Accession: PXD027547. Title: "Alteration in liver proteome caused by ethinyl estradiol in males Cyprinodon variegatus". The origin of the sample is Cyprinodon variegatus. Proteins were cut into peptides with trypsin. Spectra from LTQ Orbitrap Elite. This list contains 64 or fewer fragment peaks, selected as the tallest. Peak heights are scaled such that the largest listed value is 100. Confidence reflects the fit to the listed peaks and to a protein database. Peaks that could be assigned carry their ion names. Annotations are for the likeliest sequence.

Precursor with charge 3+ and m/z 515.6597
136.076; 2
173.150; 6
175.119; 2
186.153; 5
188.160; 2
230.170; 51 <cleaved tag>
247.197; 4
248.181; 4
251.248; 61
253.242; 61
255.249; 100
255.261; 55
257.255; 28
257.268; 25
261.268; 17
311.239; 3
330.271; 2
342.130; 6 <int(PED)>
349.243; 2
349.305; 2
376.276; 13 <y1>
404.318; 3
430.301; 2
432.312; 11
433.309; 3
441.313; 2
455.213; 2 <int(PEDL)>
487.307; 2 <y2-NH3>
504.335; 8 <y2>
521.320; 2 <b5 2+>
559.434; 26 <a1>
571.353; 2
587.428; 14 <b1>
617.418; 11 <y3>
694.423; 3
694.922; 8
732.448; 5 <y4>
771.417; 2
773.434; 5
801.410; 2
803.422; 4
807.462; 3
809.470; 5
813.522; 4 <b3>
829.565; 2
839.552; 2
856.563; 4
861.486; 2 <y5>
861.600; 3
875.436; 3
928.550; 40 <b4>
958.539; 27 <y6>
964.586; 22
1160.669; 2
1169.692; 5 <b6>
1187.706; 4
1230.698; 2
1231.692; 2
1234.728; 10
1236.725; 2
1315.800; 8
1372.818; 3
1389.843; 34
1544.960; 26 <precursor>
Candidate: (+229.16)-K(+229.16)PEDLQK(+229.16)
Match probability: 0.99
Modified residues: a TMT 6/10/11-plex tag on the N-terminus, a TMT 6/10/11-plex tag on K1 and a TMT 6/10/11-plex tag on K7; Theoretical neutral mass: 1543.9542 Da; Precursor error: +2.0 ppm; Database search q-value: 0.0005; Precursor neutral mass: 1543.957 Da; Order taken from the database: none